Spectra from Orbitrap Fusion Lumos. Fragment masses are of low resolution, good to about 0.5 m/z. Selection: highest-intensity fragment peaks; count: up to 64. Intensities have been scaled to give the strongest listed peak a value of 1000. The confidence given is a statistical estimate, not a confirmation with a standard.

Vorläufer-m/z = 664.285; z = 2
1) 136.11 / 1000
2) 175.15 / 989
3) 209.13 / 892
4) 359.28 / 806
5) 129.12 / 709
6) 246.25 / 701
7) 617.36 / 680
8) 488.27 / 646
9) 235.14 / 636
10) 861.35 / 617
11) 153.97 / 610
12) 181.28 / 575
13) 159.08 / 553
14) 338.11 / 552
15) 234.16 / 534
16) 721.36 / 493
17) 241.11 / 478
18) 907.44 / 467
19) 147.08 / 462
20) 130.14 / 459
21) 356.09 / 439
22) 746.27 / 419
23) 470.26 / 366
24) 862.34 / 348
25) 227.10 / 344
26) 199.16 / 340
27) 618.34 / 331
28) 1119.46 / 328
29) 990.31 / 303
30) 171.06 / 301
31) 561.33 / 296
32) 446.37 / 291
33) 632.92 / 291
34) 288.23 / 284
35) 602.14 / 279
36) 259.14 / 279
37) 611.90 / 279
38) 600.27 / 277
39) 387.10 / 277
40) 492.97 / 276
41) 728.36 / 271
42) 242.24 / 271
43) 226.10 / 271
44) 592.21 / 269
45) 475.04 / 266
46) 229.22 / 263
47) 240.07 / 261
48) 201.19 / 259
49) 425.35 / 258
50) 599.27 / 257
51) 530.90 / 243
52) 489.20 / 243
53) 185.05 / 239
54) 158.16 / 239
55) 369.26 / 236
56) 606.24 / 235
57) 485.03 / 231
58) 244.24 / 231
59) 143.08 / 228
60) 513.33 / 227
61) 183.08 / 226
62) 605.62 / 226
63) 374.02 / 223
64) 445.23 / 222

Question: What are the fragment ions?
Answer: 158.16 -> y1-NH3, 175.15 -> y1, 209.13 -> b2, 229.22 -> y2-NH3, 246.25 -> y2, 338.11 -> b3, 359.28 -> y3, 488.27 -> y4, 489.20 -> y4 iso1, 617.36 -> y5, 618.34 -> y5 iso1, 728.36 -> y6-H2O, 746.27 -> y6, 861.35 -> y7, 862.34 -> y7 iso1, 990.31 -> y8, 1119.46 -> y9

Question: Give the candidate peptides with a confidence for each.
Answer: (-nh3)-QPEEDEEELAR - near certain

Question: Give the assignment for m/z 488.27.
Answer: The ion y4 gives the peak at m/z 488.27; it corresponds to the last 4 residues (ELAR), charge 1+.

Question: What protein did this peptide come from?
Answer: AP-3 complex subunit delta-1 (Ap3d1, O54774), residues 657 to 667.

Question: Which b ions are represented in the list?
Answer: b2 and b3.